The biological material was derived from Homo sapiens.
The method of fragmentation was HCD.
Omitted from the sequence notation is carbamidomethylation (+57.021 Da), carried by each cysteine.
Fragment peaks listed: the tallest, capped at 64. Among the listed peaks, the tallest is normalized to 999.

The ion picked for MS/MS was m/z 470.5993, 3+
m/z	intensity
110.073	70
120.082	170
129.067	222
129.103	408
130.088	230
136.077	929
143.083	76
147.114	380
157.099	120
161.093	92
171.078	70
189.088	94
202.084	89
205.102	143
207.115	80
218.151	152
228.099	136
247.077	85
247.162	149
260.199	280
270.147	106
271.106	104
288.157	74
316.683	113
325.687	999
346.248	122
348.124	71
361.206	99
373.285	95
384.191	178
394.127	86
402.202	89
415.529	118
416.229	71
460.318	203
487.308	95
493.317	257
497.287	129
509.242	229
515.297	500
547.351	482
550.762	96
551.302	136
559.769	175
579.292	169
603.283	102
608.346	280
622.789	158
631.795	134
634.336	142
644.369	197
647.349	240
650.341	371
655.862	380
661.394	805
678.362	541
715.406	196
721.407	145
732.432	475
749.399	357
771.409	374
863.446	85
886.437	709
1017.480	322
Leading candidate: RRTTYANSSLIK
Probability: 0.90
Other candidates: none
Modifications: none
Molecular formula: C60H104N20O19
Monoisotopic mass: 1408.7787 Da
Error: -1.8 ppm
Cleavages seen: 7 of 11
Protein match: Cyclin-dependent kinase 19 (CDK19, Q9BWU1)
Neutral mass: 1408.776 Da
Order not fixed by the main ion series: R1-Y5
Assigned peaks: immonium Y = 136.077, y6+ = 661.394, y5+ = 547.351, y7+ = 732.432, y1-H2O+ = 129.103, y1+ = 147.114, y2+ = 260.199, y1-NH3+ = 130.088, y4+ = 460.318, y6-NH3+ = 644.369, y7-NH3+ = 715.406, int SSL-H2O = 270.147, y3+ = 373.285, int NSSL = 402.202, b7+ = 863.446, int SSL = 288.157